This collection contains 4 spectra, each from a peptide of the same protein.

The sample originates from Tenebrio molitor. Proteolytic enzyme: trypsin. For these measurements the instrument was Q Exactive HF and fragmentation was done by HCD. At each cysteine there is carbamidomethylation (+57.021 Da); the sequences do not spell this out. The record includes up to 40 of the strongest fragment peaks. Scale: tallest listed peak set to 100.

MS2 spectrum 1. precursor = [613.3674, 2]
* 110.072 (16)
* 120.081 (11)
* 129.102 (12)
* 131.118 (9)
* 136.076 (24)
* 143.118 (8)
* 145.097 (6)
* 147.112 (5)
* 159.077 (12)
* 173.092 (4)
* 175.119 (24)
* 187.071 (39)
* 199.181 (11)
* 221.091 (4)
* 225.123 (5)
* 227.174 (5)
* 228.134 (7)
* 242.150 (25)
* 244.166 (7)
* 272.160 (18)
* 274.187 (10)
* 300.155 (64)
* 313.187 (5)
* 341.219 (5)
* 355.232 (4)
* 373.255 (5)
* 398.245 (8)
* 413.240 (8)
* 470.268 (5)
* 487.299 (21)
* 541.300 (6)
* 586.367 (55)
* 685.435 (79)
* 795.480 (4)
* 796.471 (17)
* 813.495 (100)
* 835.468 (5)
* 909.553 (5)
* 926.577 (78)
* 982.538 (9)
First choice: DAILQVVNVVR (very strong)
Peaks accounted for: 175.119 is y1; 274.187 is y2; 373.255 is y3; 487.299 is y4; 586.367 is y5; 685.435 is y6; 813.495 is y7; 926.577 is y8; 187.071 is b2; 300.155 is b3; 413.240 is b4; 541.300 is b5; 470.268 is y4-17; 796.471 is y7-17; 909.553 is y8-17; 835.468 is b8-18; 159.077 is a2; 272.160 is a3; 199.181 is int. IL-28; 227.174 is int. IL; 228.134 is int. QV; 242.150 is int. LQ; 313.187 is int. VVN; 341.219 is int. LQV; 355.232 is int. ILQ

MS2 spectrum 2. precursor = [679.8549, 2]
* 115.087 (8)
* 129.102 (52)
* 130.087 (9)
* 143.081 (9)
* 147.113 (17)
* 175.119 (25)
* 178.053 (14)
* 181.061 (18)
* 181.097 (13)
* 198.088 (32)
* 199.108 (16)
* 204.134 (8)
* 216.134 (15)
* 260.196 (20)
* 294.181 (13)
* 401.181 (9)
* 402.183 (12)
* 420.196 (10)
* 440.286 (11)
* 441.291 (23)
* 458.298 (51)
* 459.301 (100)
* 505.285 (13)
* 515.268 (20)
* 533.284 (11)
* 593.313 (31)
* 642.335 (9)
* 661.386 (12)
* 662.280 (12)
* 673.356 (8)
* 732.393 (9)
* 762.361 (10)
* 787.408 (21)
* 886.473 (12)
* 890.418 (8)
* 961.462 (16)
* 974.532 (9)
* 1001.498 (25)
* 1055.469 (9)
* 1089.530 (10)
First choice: AASKDVNAAINER (very strong)
Peaks accounted for: 175.119 is y1; 673.356 is y6; 787.408 is y7; 886.473 is y8; 1001.498 is y9; 143.081 is b2; 401.181 is y3-17; 115.087 is a2

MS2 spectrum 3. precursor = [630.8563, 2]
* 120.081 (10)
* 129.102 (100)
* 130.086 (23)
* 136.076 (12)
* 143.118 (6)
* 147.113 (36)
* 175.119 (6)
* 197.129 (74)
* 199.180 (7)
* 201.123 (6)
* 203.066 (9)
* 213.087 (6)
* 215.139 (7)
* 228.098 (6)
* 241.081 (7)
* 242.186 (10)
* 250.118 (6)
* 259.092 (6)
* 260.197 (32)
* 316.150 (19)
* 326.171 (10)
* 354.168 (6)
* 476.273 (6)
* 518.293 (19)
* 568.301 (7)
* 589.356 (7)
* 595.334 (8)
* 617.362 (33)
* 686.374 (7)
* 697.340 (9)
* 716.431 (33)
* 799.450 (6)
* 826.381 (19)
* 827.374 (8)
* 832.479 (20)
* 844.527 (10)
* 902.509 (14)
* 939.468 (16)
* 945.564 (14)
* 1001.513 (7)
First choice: SDIIDKLTDLK (very strong)
Peaks accounted for: 147.113 is y1; 260.197 is y2; 476.273 is y4; 589.356 is y5; 832.479 is y7; 945.564 is y8; 203.066 is b2; 316.150 is b3; 1001.513 is b9; 129.102 is y1-18; 130.086 is y1-17; 242.186 is y2-18

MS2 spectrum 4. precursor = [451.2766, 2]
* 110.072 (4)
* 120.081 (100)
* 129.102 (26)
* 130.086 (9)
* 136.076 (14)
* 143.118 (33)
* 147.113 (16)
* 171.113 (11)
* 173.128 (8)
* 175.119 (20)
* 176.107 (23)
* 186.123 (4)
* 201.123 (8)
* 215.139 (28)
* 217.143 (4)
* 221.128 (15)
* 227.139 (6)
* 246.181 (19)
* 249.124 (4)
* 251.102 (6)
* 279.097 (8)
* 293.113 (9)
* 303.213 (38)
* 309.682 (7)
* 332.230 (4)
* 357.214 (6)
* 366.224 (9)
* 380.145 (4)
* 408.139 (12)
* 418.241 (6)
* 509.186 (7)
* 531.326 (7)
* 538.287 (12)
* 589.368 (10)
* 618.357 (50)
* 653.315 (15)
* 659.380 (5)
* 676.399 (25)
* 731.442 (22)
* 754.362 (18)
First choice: GLISIDKR (very strong)
Peaks accounted for: 175.119 is y1; 303.213 is y2; 418.241 is y3; 531.326 is y4; 618.357 is y5; 309.682 is y5(2+); 731.442 is y6; 366.224 is y6(2+); 171.113 is b2; 143.118 is a2; 357.214 is int. IDK

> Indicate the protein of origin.
Paramyosin (GEV33_012666, A0A8J6L7Z8).

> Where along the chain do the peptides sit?
DAILQVVNVVR (34-44), GLISIDKR (67-74), SDIIDKLTDLK (133-143), AASKDVNAAINER (391-403).

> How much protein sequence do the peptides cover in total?
8%, that is 43 of 544 residues.